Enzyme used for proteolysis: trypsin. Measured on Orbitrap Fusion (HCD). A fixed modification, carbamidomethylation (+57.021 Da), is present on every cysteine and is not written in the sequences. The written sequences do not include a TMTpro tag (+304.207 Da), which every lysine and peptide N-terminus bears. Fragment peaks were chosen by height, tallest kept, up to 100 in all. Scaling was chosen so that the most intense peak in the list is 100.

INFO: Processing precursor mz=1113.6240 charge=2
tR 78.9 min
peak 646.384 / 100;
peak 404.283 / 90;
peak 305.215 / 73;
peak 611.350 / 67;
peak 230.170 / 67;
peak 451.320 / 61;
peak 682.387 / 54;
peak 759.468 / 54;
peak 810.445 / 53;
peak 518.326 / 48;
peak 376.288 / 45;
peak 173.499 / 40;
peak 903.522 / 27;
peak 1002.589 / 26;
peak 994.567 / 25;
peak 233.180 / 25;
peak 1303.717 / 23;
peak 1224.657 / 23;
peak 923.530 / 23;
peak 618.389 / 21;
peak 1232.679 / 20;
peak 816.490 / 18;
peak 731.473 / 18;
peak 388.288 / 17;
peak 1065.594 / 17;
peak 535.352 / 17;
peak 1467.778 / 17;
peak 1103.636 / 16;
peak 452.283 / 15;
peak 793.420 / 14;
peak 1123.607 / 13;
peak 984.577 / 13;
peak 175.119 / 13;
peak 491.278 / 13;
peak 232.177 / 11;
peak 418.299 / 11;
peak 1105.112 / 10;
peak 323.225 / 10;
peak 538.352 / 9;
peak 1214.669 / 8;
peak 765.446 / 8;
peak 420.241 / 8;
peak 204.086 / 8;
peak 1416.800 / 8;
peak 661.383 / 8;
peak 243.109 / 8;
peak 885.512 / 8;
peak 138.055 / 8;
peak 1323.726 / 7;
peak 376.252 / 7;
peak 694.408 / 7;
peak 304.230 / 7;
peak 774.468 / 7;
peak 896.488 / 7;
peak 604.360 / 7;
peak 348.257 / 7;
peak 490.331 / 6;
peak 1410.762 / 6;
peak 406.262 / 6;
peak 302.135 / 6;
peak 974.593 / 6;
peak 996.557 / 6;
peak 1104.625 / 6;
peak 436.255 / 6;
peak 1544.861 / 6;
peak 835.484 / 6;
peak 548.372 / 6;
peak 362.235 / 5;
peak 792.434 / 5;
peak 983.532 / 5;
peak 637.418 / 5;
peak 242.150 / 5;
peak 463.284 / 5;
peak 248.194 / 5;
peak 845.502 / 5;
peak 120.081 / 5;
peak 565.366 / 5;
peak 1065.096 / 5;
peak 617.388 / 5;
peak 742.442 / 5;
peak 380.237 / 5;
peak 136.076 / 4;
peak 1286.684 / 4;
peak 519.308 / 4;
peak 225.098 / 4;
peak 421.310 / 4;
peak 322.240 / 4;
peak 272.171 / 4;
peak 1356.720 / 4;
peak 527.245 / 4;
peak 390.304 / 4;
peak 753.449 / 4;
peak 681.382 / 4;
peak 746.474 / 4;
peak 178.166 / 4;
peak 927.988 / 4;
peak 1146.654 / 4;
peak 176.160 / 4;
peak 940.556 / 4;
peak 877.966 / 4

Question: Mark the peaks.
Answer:
- int. QI, 242.15
- int. NQ, 243.11
- int. TEA, 302.14
- intact tag, 305.22
- a1, 376.29
- b1, 404.28
- y1, 451.32
- a2, 490.33
- b2, 518.33
- y2, 611.35
- a3, 618.39
- b3, 646.38
- y3, 682.39
- a4, 731.47
- b4-NH3, 742.44
- b4, 759.47
- y4-H2O, 792.43
- y4-NH3, 793.42
- y4, 810.45
- b5, 816.49
- b6-H2O, 885.51
- b6, 903.52
- y5, 923.53
- a7, 974.59
- b7-H2O, 984.58
- y6, 994.57
- b7, 1002.59
- b8, 1103.64
- parent-H2O++, 1104.63
- parent-NH3++, 1105.11
- y7, 1123.61
- b9-H2O, 1214.67
- y8, 1224.66
- b9, 1232.68
- b10-NH3, 1286.68
- b10, 1303.72
- y9, 1323.73
- y10, 1410.76
- b11, 1416.80
- y11, 1467.78
- b12, 1544.86

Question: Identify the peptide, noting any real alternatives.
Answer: VNQIGSVTEAIQACK
ID confidence: 0.99

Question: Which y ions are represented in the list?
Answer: y1, y2, y3, y4, y5, y6, y7, y8, y9, y10 and y11.

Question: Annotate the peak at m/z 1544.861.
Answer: m/z 1544.861 represents b12, namely the first 12 residues (VNQIGSVTEAIQ), charge 1+.

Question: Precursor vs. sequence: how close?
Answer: Taking 1113.6240 as the calculated m/z, the error equals 0.0 ppm.

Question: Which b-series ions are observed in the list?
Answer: b1, b2, b3, b4, b5, b6, b7, b8, b9, b10, b11 and b12.